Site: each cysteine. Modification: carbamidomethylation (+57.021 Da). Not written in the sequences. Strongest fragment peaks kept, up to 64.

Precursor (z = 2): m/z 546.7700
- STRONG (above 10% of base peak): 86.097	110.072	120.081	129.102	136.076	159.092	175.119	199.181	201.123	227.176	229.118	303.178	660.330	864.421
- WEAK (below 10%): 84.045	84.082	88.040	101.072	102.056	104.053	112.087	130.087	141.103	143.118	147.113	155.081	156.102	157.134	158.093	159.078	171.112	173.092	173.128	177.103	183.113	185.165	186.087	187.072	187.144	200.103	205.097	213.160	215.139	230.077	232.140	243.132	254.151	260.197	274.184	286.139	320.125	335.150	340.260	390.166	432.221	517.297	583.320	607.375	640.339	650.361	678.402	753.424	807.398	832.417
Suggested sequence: DIGFDLEAGR
Match confidence: 99%
Monoisotopic mass: 1091.5247 Da | Mass error: +0.6 ppm | Matched intensity: 64% | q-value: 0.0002 | Measured neutral mass: 1091.525 Da | Stretches of unproven order: D1-I2, D5-L6
Ion assignments:
y1	175.119
y2	232.140
y3	303.178
y4	432.221
y6	660.330
y7	807.398
y8	864.421
b2	229.118
b3	286.139
y1-17	158.093
a1	88.040
a2	201.123
int(IG-28)	143.118
int(IG)	171.112
int(GF-28)	177.103
int(GF)	205.097
int(LE-28)	215.139
int(LE)	243.132
int(GFD)	320.125
imm(E-18)	84.045
imm(L/I)	86.097
imm(E)	102.056
imm(R-17)	112.087
imm(F)	120.081

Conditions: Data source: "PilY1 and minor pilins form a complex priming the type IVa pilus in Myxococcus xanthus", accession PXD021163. Species sampled: Myxococcus xanthus DK 1622. The sample: strain: DK1622 derivative. Protease for the digest: trypsin. Note that the instrument was Q Exactive.